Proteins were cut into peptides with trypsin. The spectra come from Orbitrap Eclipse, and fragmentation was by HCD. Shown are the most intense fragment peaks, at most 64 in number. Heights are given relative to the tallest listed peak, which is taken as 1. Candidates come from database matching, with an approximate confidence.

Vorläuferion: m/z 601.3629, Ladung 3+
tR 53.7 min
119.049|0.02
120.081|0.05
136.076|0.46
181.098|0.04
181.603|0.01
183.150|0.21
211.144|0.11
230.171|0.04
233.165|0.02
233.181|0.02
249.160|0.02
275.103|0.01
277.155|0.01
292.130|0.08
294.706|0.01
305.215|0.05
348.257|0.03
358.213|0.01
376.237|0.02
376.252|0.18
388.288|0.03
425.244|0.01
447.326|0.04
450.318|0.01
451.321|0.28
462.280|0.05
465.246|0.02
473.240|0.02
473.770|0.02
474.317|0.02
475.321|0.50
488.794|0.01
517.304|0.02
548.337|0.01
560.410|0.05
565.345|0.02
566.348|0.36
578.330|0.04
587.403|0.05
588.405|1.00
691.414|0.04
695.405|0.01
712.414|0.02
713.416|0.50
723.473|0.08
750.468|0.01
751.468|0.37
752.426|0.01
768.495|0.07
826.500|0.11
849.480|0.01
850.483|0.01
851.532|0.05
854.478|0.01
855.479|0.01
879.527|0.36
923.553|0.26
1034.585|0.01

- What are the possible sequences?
  (tmtpro)-AVLYQPLFDK(tmtpro) 99%

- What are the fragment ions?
  F immonium = 120.081 | Y immonium = 136.076 | PL-CO internal = 183.150 | PL internal = 211.144 | LY-CO internal = 249.160 | LY internal = 277.155 | YQ internal = 292.130 | whole tag = 305.215 | a1 = 348.257 | PLF internal = 358.213 | b1 = 376.252 | a2 = 447.326 | y1 = 451.321 | y5++ = 462.280 | PLFD internal = 473.240 | b2 = 475.321 | y6-H2O++ = 517.304 | y2-H2O = 548.337 | a3 = 560.410 | y2 = 566.348 | b3 = 588.405 | y3-H2O = 695.405 | y3 = 713.416 | a4 = 723.473 | b4 = 751.468 | y4 = 826.500 | a5 = 851.532 | b5 = 879.527 | y5 = 923.553 | y6-NH3 = 1034.585

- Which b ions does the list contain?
  b1, b2, b3, b4 and b5.

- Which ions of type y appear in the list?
  y1, y2, y3, y4 and y5.